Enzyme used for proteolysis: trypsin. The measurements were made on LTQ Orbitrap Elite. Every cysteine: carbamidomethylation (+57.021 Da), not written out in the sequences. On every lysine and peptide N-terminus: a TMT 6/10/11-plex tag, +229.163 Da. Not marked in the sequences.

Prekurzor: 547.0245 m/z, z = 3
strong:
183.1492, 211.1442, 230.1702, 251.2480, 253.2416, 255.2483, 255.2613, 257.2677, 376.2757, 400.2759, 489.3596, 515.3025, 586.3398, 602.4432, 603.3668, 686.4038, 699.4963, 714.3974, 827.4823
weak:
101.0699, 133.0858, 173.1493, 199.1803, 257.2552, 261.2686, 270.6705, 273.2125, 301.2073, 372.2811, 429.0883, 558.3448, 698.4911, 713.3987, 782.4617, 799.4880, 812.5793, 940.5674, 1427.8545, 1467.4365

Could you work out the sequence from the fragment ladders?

The precursor, m/z 547.0245 with charge state 3+, has neutral mass 1638.052 Da.

y ladder, starting at 19.018 for water plus a proton, read from the C-terminus:
y1 376.2757: +357.2579 = K(+229.16)
y2 489.3596: +113.0839 = L/I
y3 602.4432: +113.0836 = L/I
y4 699.4963: +97.0531 = P
y5 812.5793: +113.0830 = L/I
Going from the last y ion to the whole peptide (MH+): 826.48 = an open gap

b ladder, read from the N-terminal end, beginning with a proton (1.007):
b1 301.2073: +300.2000 = A with the terminal +229.16
b2 400.2759: +99.0686 = V
b3 515.3025: +115.0266 = D
b4 586.3398: +71.0373 = A
b5 714.3974: +128.0576 = Q
b6 827.4823: +113.0849 = L/I
b7 940.5674: +113.0851 = L/I

This spectrum was matched to AVDAQILPLIK, which has a computed mass of 1638.049 Da. Telling L from I takes more than these masses.

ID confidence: 0.99
Interpreted peaks: b5+ 714.3974; y4+ 699.4963; b3+ 515.3025; b4+ 586.3398; y2+ 489.3596; y1+ 376.2757; a5+ 686.4038; y3+ 602.4432; LP-CO internal 183.1492; whole tag 230.1702; b6+ 827.4823; LP internal 211.1442; b2+ 400.2759; b1+ 301.2073; b7+ 940.5674; Imm-Q 101.0699; a6+ 799.4880; a4+ 558.3448; a1+ 273.2125; a2+ 372.2811; y5+ 812.5793